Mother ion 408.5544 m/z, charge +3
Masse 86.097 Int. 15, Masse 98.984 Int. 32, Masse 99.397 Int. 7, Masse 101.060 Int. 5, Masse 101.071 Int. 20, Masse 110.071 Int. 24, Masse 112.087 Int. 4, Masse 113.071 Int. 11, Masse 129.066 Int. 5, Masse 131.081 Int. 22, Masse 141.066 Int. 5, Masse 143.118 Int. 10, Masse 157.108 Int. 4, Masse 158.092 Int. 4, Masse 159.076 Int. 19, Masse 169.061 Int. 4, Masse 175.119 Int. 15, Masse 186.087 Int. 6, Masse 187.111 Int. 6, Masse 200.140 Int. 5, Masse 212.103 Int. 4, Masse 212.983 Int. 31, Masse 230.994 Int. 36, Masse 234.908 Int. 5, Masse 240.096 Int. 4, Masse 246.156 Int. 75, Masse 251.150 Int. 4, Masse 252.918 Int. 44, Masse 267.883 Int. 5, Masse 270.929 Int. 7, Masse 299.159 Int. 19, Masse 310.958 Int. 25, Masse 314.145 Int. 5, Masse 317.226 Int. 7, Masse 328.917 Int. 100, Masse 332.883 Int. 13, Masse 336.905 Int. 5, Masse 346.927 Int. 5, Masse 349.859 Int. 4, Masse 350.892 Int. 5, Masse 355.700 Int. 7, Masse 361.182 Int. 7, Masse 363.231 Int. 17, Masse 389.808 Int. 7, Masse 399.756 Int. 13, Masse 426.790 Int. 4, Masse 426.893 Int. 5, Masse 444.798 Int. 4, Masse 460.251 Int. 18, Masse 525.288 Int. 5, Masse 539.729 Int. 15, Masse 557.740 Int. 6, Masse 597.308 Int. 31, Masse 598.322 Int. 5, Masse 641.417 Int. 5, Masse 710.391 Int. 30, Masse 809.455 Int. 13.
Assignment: TGQQVLHVDAR
Confidence in the match: 0.99
Next best: nothing close
Chemical formula: C51H86N18O17 | Calculated monoisotopic mass: 1222.6418 Da | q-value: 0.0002 | Observed mass: 1222.641 Da | Residues whose order the peaks leave open: T1-G2
Fragment matches: {"175.119": "y1", "246.156": "y2", "361.182": "y3", "460.251": "y4", "597.308": "y5", "299.159": "y5++", "710.391": "y6", "355.700": "y6++", "809.455": "y7", "159.076": "b2", "157.108": "y1-H2O", "158.092": "y1-NH3", "141.066": "b2-H2O", "131.081": "a2", "314.145": "internal GQQ", "86.097": "imm(L/I)", "101.071": "imm(Q)", "110.071": "imm(H)", "112.087": "imm(R-NH3)"}

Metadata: The sample is from Xenopus laevis. Cleaved with trypsin. Instrument = Q Exactive Plus.